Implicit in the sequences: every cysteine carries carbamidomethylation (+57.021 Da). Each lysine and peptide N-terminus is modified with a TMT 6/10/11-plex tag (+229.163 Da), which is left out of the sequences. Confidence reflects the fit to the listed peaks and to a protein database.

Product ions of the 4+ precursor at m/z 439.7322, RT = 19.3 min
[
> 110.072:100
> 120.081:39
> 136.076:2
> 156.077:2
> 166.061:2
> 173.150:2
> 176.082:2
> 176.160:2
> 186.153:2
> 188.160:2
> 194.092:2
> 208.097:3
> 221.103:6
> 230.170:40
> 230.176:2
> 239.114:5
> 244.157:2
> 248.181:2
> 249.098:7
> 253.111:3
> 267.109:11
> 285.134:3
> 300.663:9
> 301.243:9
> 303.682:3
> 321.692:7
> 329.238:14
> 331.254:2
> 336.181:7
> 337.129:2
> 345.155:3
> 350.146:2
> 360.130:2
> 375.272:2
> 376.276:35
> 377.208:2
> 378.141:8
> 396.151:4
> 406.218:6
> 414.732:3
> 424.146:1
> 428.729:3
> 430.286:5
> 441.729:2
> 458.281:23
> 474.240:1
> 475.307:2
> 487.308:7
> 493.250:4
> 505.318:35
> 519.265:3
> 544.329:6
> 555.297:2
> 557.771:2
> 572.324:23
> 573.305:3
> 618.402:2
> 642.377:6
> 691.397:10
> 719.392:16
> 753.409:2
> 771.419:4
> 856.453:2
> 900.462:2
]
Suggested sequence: VENFHEEHEK (high, 99%)
Molecular formula: C72[13C]8H120N18[15N]2O24
Monoisotopic mass: 1754.8993 Da
Intensity explained: 84%
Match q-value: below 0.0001
Protein match: Wings apart-like protein homolog (WAPL, Q7Z5K2)
Position in protein: 169-178
Order not fixed by the main ion series: none
Fragment ions: immonium H 110.07, immonium F 120.08, whole tag 230.17, internal HE-CO 239.11, y2-H2O^2 244.16, internal HE-H2O 249.10, internal HE 267.11, internal FH 285.13, a1 301.24, y3^2 321.69, b1 329.24, y1 376.28, y4-H2O^2 377.21, internal HEE-H2O 378.14, internal HEE 396.15, b5^2 428.73, a2 430.29, y5-H2O^2 441.73, b2 458.28, y2-H2O 487.31, b6^2 493.25, y2 505.32, y6^2 519.27, a3 544.33, b3-NH3 555.30, b7^2 557.77, b3 572.32, y3 642.38, a4 691.40, b4 719.39, y4-H2O 753.41, y4 771.42, b5 856.45, y5 900.46

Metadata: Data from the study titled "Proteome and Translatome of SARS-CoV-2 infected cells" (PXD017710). Sample source (organism): Homo sapiens. Conditions of this sample: run type: fraction series; material: cells; fraction: 2. For digestion, trypsin was used. MS/MS on Q Exactive HF, fragmentation by HCD.